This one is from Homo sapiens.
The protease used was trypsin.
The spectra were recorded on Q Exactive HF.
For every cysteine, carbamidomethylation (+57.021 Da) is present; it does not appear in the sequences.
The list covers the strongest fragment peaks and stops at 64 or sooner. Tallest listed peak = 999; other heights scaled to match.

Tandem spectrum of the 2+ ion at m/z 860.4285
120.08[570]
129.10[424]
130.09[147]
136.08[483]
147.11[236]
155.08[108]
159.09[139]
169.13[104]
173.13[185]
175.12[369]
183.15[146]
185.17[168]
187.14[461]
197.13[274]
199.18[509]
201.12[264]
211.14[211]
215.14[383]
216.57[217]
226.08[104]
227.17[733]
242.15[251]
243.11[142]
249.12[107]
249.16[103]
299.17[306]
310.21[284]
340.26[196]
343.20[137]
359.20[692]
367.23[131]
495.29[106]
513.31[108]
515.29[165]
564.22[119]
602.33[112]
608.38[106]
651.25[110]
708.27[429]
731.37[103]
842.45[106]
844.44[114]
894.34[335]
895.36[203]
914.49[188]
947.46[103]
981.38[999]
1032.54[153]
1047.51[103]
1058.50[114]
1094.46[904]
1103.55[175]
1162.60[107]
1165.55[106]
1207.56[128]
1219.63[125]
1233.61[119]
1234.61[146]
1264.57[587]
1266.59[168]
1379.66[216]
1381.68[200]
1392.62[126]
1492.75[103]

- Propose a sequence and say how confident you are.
  LTLQGIISWGSGCGDR - confident

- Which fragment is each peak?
  159.09 imm(W), 175.12 y1, 187.14 a2, 197.13 b2-H2O, 215.14 b2, 299.17 internal LQG, 310.21 b3-H2O, 343.20 internal TLQ, 495.29 b5-H2O, 513.31 b5, 564.22 y5, 608.38 b6-H2O, 651.25 y6, 708.27 y7, 894.34 y8, 981.38 y9, 1094.46 y10, 1207.56 y11, 1264.57 y12, 1392.62 y13

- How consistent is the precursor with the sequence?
  We calculate m/z 860.4278, so the error is +0.8 ppm.